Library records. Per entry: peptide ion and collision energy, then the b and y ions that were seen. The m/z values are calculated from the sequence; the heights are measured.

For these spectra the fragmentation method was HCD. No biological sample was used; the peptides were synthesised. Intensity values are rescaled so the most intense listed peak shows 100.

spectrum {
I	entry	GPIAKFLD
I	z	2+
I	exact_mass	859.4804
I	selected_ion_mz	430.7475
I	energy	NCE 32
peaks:
- picco 134.045: 17 "y1"
- picco 155.081: 100 "b2"
- picco 247.129: 8 "y2"
- picco 268.166: 10 "b3"
- picco 339.203: 7 "b4"
- picco 394.197: 12 "y3"
- picco 402.237: 12 "y7^2+"
- picco 467.298: 5 "b5"
- picco 522.292: 25 "y4"
- picco 593.329: 45 "y5"
- picco 614.366: 16 "b6"
- picco 706.413: 20 "y6"
- picco 727.450: 2 "b7"
}

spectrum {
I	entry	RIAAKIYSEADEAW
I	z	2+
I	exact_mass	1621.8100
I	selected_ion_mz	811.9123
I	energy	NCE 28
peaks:
- picco 205.097: 38 "y1"
- picco 270.192: 4 "b2"
- picco 276.134: 29 "y2"
- picco 341.230: 9 "b3"
- picco 412.267: 16 "b4"
- picco 516.795: 10 "b9^2+"
- picco 540.362: 23 "b5"
- picco 552.314: 27 "b10^2+"
- picco 609.828: 100 "b11^2+"
- picco 653.446: 40 "b6"
- picco 674.349: 80 "b12^2+"
- picco 709.867: 100 "b13^2+"
- picco 816.509: 21 "b7"
- picco 903.541: 9 "b8"
- picco 1032.584: 17 "b9"
- picco 1103.621: 10 "b10"
- picco 1218.648: 27 "b11"
- picco 1347.690: 16 "b12"
- picco 1418.727: 10 "b13"
}

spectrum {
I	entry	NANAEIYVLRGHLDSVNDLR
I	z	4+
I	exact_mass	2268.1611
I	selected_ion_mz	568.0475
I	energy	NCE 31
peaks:
- picco 175.119: 12 "y1"
- picco 186.087: 60 "b2"
- picco 288.203: 100 "y2"
- picco 300.130: 5 "b3"
- picco 371.167: 3 "b4"
- picco 403.230: 3 "y3"
- picco 466.246: 2 "y8^2+"
- picco 498.611: 3 "y13^3+"
- picco 517.273: 21 "y4"
- picco 552.965: 15 "y14^3+"
- picco 563.286: 4 "y10^2+"
- picco 590.660: 27 "y15^3+"
- picco 616.341: 8 "y5"
- picco 633.674: 10 "y16^3+"
- picco 641.337: 9 "y11^2+"
- picco 657.353: 24 "y17^3+"
- picco 669.849: 4 "b12^2+"
- picco 695.368: 19 "y18^3+"
- picco 697.879: 22 "y12^2+"
- picco 699.024: 7 "b19^3+"
- picco 703.373: 27 "y6"
- picco 719.047: 4 "y19^3+"
- picco 726.391: 3 "b13^2+"
- picco 747.413: 36 "y13^2+"
- picco 818.400: 22 "y7"
- picco 828.944: 96 "y14^2+"
- picco 876.955: 3 "b16^2+"
- picco 885.487: 47 "y15^2+"
- picco 931.484: 8 "y8"
- picco 950.008: 29 "y16^2+"
- picco 985.526: 7 "y17^2+"
- picco 1048.032: 1 "b19^2+"
- picco 1125.565: 2 "y10"
}

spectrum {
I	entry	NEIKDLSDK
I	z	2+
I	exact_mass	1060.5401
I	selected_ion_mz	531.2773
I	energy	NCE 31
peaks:
- picco 147.113: 16 "y1"
- picco 244.093: 100 "b2"
- picco 262.140: 18 "y2"
- picco 349.172: 18 "y3"
- picco 357.177: 33 "b3"
- picco 462.256: 26 "y4"
- picco 474.256: 17 "y8^2+"
- picco 577.283: 56 "y5"
- picco 705.378: 80 "y6"
- picco 818.462: 65 "y7"
}

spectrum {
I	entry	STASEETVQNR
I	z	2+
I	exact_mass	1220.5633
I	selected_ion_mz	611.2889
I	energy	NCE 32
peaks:
- picco 175.119: 8 "y1"
- picco 189.087: 33 "b2"
- picco 260.124: 6 "b3"
- picco 289.162: 13 "y2"
- picco 347.156: 8 "b4"
- picco 417.220: 34 "y3"
- picco 476.199: 1 "b5"
- picco 481.731: 2 "y8^2+"
- picco 516.289: 30 "y4"
- picco 605.241: 2 "b6"
- picco 617.337: 65 "y5"
- picco 746.379: 82 "y6"
- picco 875.422: 54 "y7"
- picco 962.454: 100 "y8"
- picco 1033.491: 61 "y9"
}

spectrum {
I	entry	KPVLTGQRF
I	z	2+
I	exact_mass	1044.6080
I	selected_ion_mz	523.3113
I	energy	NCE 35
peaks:
- picco 166.086: 2 "y1"
- picco 226.155: 16 "b2"
- picco 322.187: 1 "y2"
- picco 325.223: 14 "b3"
- picco 438.307: 12 "b4"
- picco 440.772: 9 "b8^2+"
- picco 459.264: 41 "y8^2+"
- picco 507.267: 19 "y4"
- picco 539.355: 2 "b5"
- picco 608.315: 47 "y5"
- picco 721.399: 75 "y6"
- picco 724.435: 1 "b7"
- picco 820.468: 50 "y7"
- picco 917.520: 100 "y8"
}

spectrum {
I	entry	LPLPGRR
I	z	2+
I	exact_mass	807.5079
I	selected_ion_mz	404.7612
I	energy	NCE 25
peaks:
- picco 175.119: 26 "y1"
- picco 211.144: 42 "b2"
- picco 243.151: 25 "y4^2+"
- picco 299.693: 14 "y5^2+"
- picco 324.228: 7 "b3"
- picco 348.219: 100 "y6^2+"
- picco 388.242: 3 "y3"
- picco 485.294: 65 "y4"
- picco 598.378: 18 "y5"
- picco 634.404: 6 "b6"
- picco 695.431: 10 "y6"
}

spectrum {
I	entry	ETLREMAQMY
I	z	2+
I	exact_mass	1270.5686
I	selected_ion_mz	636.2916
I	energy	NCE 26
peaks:
- picco 182.081: 34 "y1"
- picco 231.098: 2 "b2"
- picco 313.122: 32 "y2"
- picco 416.205: 3 "b7^2+"
- picco 441.180: 2 "y3"
- picco 480.234: 21 "b8^2+"
- picco 500.283: 2 "b4"
- picco 545.755: 5 "b9^2+"
- picco 629.325: 2 "b5"
- picco 760.366: 11 "b6"
- picco 831.403: 25 "b7"
- picco 928.402: 1 "y7"
- picco 959.461: 100 "b8"
- picco 1041.486: 2 "y8"
- picco 1090.502: 24 "b9"
}

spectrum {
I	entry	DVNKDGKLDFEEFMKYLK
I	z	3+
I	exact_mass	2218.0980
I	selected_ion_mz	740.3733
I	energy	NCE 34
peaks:
- picco 147.113: 100 "y1"
- picco 215.103: 55 "b2"
- picco 260.197: 100 "y2"
- picco 329.146: 14 "b3"
- picco 423.260: 43 "y3"
- picco 435.738: 7 "b8^2+"
- picco 457.241: 5 "b4"
- picco 479.757: 7 "y7^2+"
- picco 493.251: 16 "b9^2+"
- picco 544.278: 11 "y8^2+"
- picco 551.355: 30 "y4"
- picco 572.267: 16 "b5"
- picco 617.812: 20 "y9^2+"
- picco 682.396: 27 "y5"
- picco 695.828: 9 "b12^2+"
- picco 731.868: 9 "y11^2+"
- picco 757.384: 14 "b7"
- picco 769.362: 11 "b13^2+"
- picco 824.426: 20 "y13^2+"
- picco 829.464: 30 "y6"
- picco 834.882: 5 "b14^2+"
- picco 870.468: 7 "b8"
- picco 881.940: 30 "y14^2+"
- picco 898.930: 5 "b15^2+"
- picco 945.987: 16 "y15^2+"
- picco 958.507: 32 "y7"
- picco 985.495: 18 "b9"
- picco 1003.009: 20 "y16^2+"
- picco 1087.549: 23 "y8"
- picco 1234.618: 16 "y9"
- picco 1349.645: 11 "y10"
}

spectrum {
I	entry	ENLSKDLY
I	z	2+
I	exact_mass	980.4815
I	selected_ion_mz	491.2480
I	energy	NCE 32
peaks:
- picco 182.081: 100 "y1"
- picco 244.093: 31 "b2"
- picco 295.165: 5 "y2"
- picco 357.177: 1 "b3"
- picco 369.705: 2 "y6^2+"
- picco 410.192: 2 "y3"
- picco 538.287: 23 "y4"
- picco 625.319: 54 "y5"
- picco 687.331: 10 "b6"
- picco 738.403: 19 "y6"
- picco 800.415: 5 "b7"
- picco 852.446: 2 "y7"
}